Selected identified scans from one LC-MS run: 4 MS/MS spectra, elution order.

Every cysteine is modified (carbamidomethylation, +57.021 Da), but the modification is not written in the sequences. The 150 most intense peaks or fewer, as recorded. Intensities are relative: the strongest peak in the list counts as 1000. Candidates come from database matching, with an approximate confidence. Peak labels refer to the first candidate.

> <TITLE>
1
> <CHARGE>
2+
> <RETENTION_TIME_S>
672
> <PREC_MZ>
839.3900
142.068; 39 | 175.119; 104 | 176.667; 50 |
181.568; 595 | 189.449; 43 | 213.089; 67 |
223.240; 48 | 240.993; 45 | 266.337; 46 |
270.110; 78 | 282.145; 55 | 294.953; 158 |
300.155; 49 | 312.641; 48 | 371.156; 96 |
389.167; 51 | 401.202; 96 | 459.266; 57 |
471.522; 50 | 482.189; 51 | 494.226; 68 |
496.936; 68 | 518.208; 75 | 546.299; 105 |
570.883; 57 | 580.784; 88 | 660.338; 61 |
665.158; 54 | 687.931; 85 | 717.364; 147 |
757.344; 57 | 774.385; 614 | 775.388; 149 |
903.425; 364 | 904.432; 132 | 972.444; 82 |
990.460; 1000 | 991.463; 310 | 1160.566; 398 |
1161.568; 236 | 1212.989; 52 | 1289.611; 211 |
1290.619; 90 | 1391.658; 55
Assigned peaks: 175.119 is y1 +R, 459.266 is y3 +NK[Acetyl], 546.299 is y4 +S, 660.338 is y5 +N, 717.364 is y6 +G, 774.385 is y7 +G, 903.425 is y8 +E, 990.460 is y9 +S, 1160.566 is y10 +K[Acetyl], 580.784 is y10(2+), 1289.611 is y11 +E, 389.167 is b4, 518.208 is b5 +E, 972.444 is y9-H2O, 270.110 is b3-H2O, 371.156 is b4-H2O, 757.344 is b7-H2O, 282.145 is internal EK[Acetyl]-H2O, 300.155 is internal EK[Acetyl], 401.202 is internal TEK[Acetyl], 775.388 is y7 M+1, 904.432 is y8 M+1, 991.463 is y9 M+1, 1161.568 is y10 M+1, 1290.619 is y11 M+1
Best hit: ASETEK[Acetyl]SEGGNSNK[Acetyl]R (confidence 0.90)
Monoisotopic mass: 1676.7602 Da
Intensity explained: 74%
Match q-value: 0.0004
Species: Saccharomyces cerevisiae

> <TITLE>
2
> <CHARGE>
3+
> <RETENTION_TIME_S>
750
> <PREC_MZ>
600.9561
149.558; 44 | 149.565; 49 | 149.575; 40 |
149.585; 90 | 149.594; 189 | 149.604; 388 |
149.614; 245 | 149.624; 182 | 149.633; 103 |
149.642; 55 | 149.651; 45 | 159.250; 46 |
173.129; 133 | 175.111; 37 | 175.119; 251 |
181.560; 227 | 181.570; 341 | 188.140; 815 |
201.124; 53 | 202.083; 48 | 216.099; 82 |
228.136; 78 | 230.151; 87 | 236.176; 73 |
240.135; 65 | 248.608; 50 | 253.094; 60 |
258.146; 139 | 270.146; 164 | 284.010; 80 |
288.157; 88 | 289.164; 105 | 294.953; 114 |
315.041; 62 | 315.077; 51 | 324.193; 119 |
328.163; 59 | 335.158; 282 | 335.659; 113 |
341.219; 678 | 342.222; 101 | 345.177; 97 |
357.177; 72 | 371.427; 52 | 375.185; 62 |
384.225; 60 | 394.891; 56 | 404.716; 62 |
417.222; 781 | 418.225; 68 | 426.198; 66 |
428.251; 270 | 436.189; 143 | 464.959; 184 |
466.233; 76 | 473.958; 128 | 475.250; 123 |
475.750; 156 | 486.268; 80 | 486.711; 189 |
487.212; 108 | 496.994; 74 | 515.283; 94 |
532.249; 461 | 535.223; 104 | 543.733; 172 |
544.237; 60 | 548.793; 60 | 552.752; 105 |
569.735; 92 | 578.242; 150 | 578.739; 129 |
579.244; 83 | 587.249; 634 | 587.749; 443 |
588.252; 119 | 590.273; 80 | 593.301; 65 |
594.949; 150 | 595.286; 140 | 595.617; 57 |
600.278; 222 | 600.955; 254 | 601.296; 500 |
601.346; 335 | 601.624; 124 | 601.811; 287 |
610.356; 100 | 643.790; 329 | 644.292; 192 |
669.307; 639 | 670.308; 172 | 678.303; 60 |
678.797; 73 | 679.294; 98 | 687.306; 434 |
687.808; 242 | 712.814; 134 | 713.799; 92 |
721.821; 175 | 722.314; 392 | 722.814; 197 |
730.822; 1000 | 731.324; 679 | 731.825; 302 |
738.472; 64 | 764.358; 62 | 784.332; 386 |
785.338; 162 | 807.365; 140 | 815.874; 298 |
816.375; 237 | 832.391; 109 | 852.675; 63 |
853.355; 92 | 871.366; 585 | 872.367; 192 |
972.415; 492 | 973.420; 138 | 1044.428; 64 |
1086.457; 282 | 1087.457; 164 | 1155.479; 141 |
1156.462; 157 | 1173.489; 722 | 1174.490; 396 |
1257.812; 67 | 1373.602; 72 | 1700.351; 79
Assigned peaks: 175.119 is y1 +R, 289.164 is y2 +N, 417.222 is y4 +GA, 532.249 is y5 +D, 669.307 is y6 +H, 335.158 is y6(2+), 784.332 is y7 +D, 871.366 is y8 +S, 436.189 is y8(2+), 972.415 is y9 +T, 486.711 is y9(2+), 1086.457 is y10 +N, 543.733 is y10(2+), 1173.489 is y11 +S, 587.249 is y11(2+), 643.790 is y12(2+) +I, 1373.602 is y13 +S, 687.306 is y13(2+), 730.822 is y14(2+) +S, 815.874 is y15(2+) +K[Acetyl], 341.219 is b2 +K[Acetyl]K[Acetyl], 428.251 is b3 +S, 515.283 is b4 +S, 258.146 is b4(2+), 853.355 is y8-H2O, 535.223 is y10-NH3(2+), 1155.479 is y11-H2O, 1156.462 is y11-NH3, 578.242 is y11-H2O(2+), 678.303 is y13-H2O(2+), 678.797 is y13-NH3(2+), 721.821 is y14-H2O(2+), 722.314 is y14-NH3(2+), 807.365 is y15-NH3(2+), 324.193 is b2-NH3, 610.356 is b5-H2O, 712.814 is b13-NH3(2+), 594.949 is precursor-H2O(3+), 600.955 is precursor(3+), 173.129 is internal SI-CO, 201.124 is internal SI, 202.083 is internal SN, 216.099 is internal NT, 253.094 is internal DH, 270.146 is internal SSI-H2O, 288.157 is internal SSI, 345.177 is internal K[Acetyl]SS, 375.185 is internal SSIS, 335.659 is y6(2+) M+1, 342.222 is b2 M+1, 418.225 is y4 M+1, 487.212 is y9(2+) M+1, 544.237 is y10(2+) M+1, 578.739 is y11-H2O(2+) M+1, 579.244 is y11-H2O(2+) M+2, 587.749 is y11(2+) M+1, 588.252 is y11(2+) M+2, 595.286 is precursor-H2O(3+) M+1, 595.617 is precursor-H2O(3+) M+2, 644.292 is y12(2+) M+1, 670.308 is y6 M+1, 679.294 is y13-NH3(2+) M+1, 687.808 is y13(2+) M+1, 722.814 is y14-NH3(2+) M+1, 731.324 is y14(2+) M+1, 731.825 is y14(2+) M+2, 785.338 is y7 M+1, 816.375 is y15(2+) M+1, 872.367 is y8 M+1, 973.420 is y9 M+1, 1087.457 is y10 M+1, 1174.490 is y11 M+1
Best hit: K[Acetyl]K[Acetyl]SSISNTSDHDGANR (confidence 0.90)
Monoisotopic mass: 1799.8398 Da
Intensity explained: 70%
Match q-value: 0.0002
Species: Saccharomyces cerevisiae

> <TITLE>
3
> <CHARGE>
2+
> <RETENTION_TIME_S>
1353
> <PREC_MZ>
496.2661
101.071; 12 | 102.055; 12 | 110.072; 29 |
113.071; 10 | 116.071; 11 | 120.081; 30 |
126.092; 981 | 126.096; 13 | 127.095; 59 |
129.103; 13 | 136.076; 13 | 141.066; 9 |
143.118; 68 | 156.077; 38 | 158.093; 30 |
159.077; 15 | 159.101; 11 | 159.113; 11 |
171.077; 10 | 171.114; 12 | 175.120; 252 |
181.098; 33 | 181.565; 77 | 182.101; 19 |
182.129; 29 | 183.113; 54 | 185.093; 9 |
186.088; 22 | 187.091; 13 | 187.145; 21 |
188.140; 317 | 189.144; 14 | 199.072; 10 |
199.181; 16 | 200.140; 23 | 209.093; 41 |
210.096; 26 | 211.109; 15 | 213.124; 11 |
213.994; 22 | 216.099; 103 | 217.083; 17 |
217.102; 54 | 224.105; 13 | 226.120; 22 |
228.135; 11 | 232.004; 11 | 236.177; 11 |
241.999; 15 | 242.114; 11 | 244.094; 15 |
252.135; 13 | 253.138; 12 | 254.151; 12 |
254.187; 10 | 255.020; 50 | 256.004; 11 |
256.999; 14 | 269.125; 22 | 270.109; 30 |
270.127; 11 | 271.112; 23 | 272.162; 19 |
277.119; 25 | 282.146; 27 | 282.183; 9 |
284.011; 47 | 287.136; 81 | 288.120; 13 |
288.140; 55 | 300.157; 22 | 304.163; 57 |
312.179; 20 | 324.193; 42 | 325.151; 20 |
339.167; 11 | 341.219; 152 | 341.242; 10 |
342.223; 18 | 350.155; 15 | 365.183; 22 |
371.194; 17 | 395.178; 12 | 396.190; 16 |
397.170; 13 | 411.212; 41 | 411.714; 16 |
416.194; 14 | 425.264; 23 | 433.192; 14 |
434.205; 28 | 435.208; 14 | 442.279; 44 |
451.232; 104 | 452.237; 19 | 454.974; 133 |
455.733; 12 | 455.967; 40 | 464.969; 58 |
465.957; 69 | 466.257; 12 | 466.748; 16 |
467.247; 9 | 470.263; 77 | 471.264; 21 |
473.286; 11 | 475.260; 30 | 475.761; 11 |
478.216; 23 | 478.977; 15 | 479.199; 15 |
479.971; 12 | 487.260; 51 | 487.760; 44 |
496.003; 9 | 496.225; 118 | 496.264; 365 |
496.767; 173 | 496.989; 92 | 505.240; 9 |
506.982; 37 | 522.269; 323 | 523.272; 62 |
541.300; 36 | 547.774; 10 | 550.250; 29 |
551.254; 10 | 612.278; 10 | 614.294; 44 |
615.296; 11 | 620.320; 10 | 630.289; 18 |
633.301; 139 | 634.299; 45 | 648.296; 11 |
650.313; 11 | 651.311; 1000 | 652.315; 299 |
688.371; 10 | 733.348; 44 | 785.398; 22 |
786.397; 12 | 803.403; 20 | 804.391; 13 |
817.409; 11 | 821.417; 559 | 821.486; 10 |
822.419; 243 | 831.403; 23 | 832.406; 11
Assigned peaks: 175.120 is y1 +R, 304.163 is y2 +E, 451.232 is y3 +F, 522.269 is y4 +A, 651.311 is y5 +E, 821.417 is y6 +K[Acetyl], 411.212 is y6(2+), 341.219 is b2 +K[Acetyl]K[Acetyl], 470.263 is b3 +E, 541.300 is b4 +A, 688.371 is b5 +F, 817.409 is b6 +E, 158.093 is y1-NH3, 287.136 is y2-NH3, 434.205 is y3-NH3, 505.240 is y4-NH3, 633.301 is y5-H2O, 803.403 is y6-H2O, 804.391 is y6-NH3, 324.193 is b2-NH3, 143.118 is a1, 487.260 is precursor-H2O(2+), 496.264 is precursor(2+), 272.162 is internal K[Acetyl]E-CO, 277.119 is internal FE, 282.146 is internal K[Acetyl]E-H2O, 300.157 is internal K[Acetyl]E, 371.194 is internal K[Acetyl]EA, 102.055 is Imm-E, 120.081 is Imm-F, 126.092 is Imm-K(ac)-NH3, 127.095 is Imm-K(ac)-NH3 M+1, 342.223 is b2 M+1, 411.714 is y6(2+) M+1, 435.208 is y3-NH3 M+1, 452.237 is y3 M+1, 471.264 is b3 M+1, 487.760 is precursor-H2O(2+) M+1, 496.767 is precursor(2+) M+1, 523.272 is y4 M+1, 634.299 is y5-H2O M+1, 652.315 is y5 M+1, 822.419 is y6 M+1
Best hit: K[Acetyl]K[Acetyl]EAFER (confidence 0.90)
Monoisotopic mass: 990.5134 Da
Intensity explained: 66%
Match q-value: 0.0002
Species: Saccharomyces cerevisiae

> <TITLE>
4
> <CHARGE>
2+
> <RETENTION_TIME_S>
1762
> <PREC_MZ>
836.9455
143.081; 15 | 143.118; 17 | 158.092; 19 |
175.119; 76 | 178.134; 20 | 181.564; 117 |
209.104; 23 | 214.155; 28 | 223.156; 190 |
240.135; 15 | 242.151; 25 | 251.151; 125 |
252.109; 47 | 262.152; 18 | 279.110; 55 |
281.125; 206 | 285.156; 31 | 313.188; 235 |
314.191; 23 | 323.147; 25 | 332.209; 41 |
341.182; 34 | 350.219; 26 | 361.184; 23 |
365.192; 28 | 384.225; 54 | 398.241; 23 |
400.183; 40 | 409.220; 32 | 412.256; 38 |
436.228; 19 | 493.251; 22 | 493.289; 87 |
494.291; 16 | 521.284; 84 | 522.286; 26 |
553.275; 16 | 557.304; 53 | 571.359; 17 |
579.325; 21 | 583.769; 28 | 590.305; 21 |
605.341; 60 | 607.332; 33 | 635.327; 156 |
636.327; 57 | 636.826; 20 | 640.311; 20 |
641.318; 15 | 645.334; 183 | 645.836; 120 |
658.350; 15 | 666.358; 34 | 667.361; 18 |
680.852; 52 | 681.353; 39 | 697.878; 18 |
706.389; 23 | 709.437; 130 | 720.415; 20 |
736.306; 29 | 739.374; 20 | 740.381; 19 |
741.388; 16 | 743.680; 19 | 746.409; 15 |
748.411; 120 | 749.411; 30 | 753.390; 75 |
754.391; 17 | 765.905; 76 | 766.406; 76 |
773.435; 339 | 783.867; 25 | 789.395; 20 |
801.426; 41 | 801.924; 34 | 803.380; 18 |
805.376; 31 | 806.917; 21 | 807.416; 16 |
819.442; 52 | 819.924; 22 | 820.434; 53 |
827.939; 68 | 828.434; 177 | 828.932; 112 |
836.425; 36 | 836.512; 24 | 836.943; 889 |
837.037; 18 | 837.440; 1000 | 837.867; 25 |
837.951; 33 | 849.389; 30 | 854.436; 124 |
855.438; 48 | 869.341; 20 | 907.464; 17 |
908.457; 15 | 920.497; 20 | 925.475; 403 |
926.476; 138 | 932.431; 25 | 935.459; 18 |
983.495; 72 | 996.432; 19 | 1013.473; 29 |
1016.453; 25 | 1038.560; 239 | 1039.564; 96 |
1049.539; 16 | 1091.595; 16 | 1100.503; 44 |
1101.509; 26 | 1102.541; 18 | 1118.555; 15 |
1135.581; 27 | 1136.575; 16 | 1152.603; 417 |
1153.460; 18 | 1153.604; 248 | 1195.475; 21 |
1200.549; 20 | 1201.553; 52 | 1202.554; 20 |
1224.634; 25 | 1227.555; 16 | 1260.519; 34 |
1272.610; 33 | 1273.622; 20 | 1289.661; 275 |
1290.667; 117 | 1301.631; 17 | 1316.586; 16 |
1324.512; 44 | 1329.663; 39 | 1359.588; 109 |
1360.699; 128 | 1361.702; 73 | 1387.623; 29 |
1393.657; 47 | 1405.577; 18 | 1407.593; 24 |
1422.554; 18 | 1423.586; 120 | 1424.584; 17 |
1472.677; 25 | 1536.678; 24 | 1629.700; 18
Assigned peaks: 175.119 is y1 +R, 262.152 is y2 +S, 409.220 is y3 +F, 579.325 is y4 +K[Acetyl], 666.358 is y5 +S, 753.390 is y6 +S, 854.436 is y7 +T, 925.475 is y8 +A, 1038.560 is y9 +I, 1152.603 is y10 +N, 1289.661 is y11 +H, 645.334 is y11(2+), 1360.699 is y12 +A, 680.852 is y12(2+), 765.905 is y13(2+) +K[Acetyl], 801.426 is y14(2+) +A, 143.081 is b2 +AA, 313.188 is b3 +K[Acetyl], 384.225 is b4 +A, 521.284 is b5 +H, 635.327 is b6 +N, 748.411 is b7 +I, 819.442 is b8 +A, 920.497 is b9 +T, 158.092 is y1-NH3, 907.464 is y8-H2O, 1135.581 is y10-NH3, 493.289 is a5, 607.332 is a6, 720.415 is a7, 827.939 is precursor-H2O(2+), 828.434 is precursor-NH3(2+), 836.943 is precursor(2+), 209.104 is internal AH, 214.155 is internal AK[Acetyl]-CO, 242.151 is internal AK[Acetyl], 252.109 is internal HN, 323.147 is internal AHN, 365.192 is internal HNI, 436.228 is internal AHNI, 493.251 is internal K[Acetyl]AHN, 143.118 is Imm-K(ac), 314.191 is b3 M+1, 494.291 is a5 M+1, 522.286 is b5 M+1, 636.327 is b6 M+1, 645.836 is y11(2+) M+1, 667.361 is y5 M+1, 681.353 is y12(2+) M+1, 749.411 is b7 M+1, 754.391 is y6 M+1, 766.406 is y13(2+) M+1, 801.924 is y14(2+) M+1, 828.932 is precursor-NH3(2+) M+1, 837.440 is precursor(2+) M+1, 855.438 is y7 M+1, 926.476 is y8 M+1, 1039.564 is y9 M+1, 1153.604 is y10 M+1, 1290.667 is y11 M+1, 1361.702 is y12 M+1
Best hit: AAK[Acetyl]AHNIATSSK[Acetyl]FSR (confidence 0.90)
Monoisotopic mass: 1671.8693 Da
Intensity explained: 66%
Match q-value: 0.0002

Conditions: Sample: Saccharomyces cerevisiae. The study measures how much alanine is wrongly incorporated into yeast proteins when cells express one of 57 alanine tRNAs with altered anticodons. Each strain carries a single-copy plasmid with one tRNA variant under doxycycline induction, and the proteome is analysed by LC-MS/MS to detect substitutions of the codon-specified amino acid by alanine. enzyme=trypsin. Precursors were fragmented using HCD; instrument: Orbitrap Eclipse.